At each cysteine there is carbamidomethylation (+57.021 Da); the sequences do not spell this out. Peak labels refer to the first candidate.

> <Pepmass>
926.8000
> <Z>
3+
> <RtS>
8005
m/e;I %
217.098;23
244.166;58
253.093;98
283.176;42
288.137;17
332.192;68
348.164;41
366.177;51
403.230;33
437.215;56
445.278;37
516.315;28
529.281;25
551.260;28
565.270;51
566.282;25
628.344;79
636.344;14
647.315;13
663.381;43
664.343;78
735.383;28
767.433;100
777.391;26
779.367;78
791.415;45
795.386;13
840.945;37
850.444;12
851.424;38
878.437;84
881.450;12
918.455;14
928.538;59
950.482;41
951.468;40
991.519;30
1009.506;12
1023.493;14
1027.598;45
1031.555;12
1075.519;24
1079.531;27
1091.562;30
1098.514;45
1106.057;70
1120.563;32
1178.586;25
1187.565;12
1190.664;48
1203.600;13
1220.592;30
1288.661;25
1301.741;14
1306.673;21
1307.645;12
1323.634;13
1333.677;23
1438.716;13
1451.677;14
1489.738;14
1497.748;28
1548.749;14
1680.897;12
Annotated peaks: 253.093 -> b2, 332.192 -> y3, 348.164 -> b3-H2O, 366.177 -> b3, 437.215 -> b4, 445.278 -> y4, 565.270 -> b5, 636.344 -> a6, 647.315 -> b6-NH3, 664.343 -> b6, 735.383 -> b7, 840.945 -> y17²⁺, 928.538 -> y10, 951.468 -> b9, 1027.598 -> y11, 1075.519 -> b21²⁺, 1098.514 -> b10, 1190.664 -> y12, 1307.645 -> b26-H2O²⁺, 1323.634 -> b13, 1438.716 -> y14-NH3, 1451.677 -> b14, 1680.897 -> y17
Top hit: HDIAQVASEFPGAQHYVGGNAALIGQK
P(correct): 90%
PTMs: none
Elemental formula: C123H188N36O38
Precursor error: -3.7 ppm
Matched intensity: 41%
From protein: ADP-dependent glucokinase (ADPGK, Q9BRR6)
Protein positions: 140-166
Order not fixed by the main ion series: H1-D2, S8-E9, P11-A13, G18-A21, A22-L23, G25-K27

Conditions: The sample was obtained from Homo sapiens. Conditions of this sample: material: colon mucosa biopsy (sigmoid); clinical group: ulcerative colitis (non-inflamed tissue); method: nanoLC C18, Q Exactive Plus, positive DDA, label-free. Tandem mass spectra were obtained by HCD.